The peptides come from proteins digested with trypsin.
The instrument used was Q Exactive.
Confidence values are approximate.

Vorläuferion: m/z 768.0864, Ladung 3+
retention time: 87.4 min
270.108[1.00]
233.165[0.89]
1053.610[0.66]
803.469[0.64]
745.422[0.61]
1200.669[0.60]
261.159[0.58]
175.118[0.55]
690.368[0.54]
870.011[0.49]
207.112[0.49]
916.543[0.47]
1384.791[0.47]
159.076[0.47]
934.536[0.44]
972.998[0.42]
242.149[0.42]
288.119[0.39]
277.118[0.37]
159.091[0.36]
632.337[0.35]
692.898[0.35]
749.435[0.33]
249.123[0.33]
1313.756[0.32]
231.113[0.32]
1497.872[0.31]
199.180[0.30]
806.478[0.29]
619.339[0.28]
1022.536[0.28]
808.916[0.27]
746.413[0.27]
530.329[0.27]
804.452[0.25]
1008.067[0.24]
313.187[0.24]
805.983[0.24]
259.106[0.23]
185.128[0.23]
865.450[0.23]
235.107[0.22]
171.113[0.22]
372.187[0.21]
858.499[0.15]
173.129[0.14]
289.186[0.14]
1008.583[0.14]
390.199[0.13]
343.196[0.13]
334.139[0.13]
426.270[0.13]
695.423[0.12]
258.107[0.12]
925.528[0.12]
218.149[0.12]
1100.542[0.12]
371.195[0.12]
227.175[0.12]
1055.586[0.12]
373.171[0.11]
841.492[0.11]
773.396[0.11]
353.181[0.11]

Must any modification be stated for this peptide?
No.

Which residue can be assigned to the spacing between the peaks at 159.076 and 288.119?
With a residue mass of 129.043, glutamate (E) matches the gap of 129.043.

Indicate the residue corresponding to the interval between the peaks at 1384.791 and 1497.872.
The peaks are 113.081 apart, matching leucine or isoleucine (L/I) with residue mass 113.084.

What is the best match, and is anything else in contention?
GTEFEGAIIALFHLLATKQDK (very high, 99%)

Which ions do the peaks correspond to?
b3-H2O 270.108
internal-LF-CO 233.165
y9 1053.610
y10 1200.669
internal-LF 261.159
y6 690.368
y16(2+) 870.011
y8 916.543
y12 1384.791
b2 159.076
y17(2+) 934.536
internal-GAI 242.149
b3 288.119
internal-EF 277.118
y12(2+) 692.898
y13(2+) 749.435
internal-EF-CO 249.123
y11 1313.756
y13 1497.872
internal-II-CO 199.180
y14(2+) iso1 806.478
y5 619.339
y18(2+) 1008.067
y14(2+) 805.983
internal-EF-H2O 259.106
internal-AI 185.128
y3-H2O 372.187
y3 390.199
internal-FEG 334.139
internal-EGA 258.107
y17-H2O(2+) 925.528
internal-II 227.175
y3-NH3 373.171
y15(2+) 841.492